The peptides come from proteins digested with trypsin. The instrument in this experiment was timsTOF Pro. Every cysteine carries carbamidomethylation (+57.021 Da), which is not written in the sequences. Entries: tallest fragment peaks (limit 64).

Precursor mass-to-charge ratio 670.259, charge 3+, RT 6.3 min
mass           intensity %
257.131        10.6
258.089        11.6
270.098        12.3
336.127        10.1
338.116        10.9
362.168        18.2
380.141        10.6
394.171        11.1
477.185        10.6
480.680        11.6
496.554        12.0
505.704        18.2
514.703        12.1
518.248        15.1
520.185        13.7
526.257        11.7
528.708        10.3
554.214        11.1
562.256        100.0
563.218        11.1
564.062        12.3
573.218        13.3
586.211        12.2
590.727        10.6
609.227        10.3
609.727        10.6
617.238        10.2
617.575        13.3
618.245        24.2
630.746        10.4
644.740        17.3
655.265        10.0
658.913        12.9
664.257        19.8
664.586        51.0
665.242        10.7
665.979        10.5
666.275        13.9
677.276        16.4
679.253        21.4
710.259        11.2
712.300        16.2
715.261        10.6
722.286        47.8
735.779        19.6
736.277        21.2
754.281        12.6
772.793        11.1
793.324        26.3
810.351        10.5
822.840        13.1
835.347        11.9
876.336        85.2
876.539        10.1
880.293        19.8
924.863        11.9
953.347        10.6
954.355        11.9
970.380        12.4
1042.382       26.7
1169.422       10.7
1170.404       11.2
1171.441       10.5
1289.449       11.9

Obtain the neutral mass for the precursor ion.
Neutral mass: 2007.755 Da; formula: (m/z − 1.00728) × 3.

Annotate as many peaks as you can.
{"y3": 394.17, "y5": 562.26, "y6": 722.29, "y7": 793.32, "y8": 953.35, "y8^2": 477.19, "y10": 1169.42, "y15^2": 876.34, "y16^2": 924.86, "b2": 258.09, "b6": 677.28, "b9^2": 528.71, "b13^2": 772.79, "b9-NH3^2": 520.19, "b12-H2O^2": 715.26, "prec-H2O^3": 664.26, "prec-NH3^3": 664.59, "int YES": 380.14, "int PNAHYE": 712.30, "y8+i": 954.36}

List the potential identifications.
CPPNAHYESCACPASCK - 0.99

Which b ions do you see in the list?
b2, b6, b9 and b13.

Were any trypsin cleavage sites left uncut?
No missed sites.